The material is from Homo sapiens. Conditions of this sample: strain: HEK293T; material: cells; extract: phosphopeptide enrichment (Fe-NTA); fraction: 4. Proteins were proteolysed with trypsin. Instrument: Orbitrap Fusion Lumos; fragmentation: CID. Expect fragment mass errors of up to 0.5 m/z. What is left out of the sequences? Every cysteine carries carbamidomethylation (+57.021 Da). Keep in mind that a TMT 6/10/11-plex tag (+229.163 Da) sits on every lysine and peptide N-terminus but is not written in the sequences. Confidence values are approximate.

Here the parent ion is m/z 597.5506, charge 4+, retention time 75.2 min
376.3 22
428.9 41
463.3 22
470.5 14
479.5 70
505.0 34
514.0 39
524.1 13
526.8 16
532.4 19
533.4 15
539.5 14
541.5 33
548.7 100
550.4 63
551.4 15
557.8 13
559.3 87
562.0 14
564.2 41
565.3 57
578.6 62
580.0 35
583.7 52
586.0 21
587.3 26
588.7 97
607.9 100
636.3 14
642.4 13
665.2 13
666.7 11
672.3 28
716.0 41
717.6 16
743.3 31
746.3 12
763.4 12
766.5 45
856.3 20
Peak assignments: 376.3 = y1 +K, 463.3 = y2 +S, 550.4 = y3 +S, 746.3 = y5 +PV, 607.9 = y9++, 672.3 = y10++ +E, 716.0 = y11++ +S, 766.5 = y12++ +T, 743.3 = b5, 856.3 = b6 +L, 587.3 = b9++ +TSE, 636.3 = b10++ +P, 717.6 = y12-H3PO4++, 551.4 = y3 iso1
First choice: EVDGLLTSEPM[+15.9949]GS[+79.9663]PVSSK
Estimated probability: 95%
Mods: oxidation on M11 and phosphorylation on S13 | Mass error: -0.5 ppm | Matched intensity: 33% | Backbone bonds with an ion: 10 of 17 | Protein match: Ataxin-2-like protein (ATXN2L, Q8WWM7) | Position in protein: 582-599 | Taxon: Homo sapiens | Measured neutral mass: 2386.173 Da | Order taken from the database: E1-L5, M11-S13, P14-V15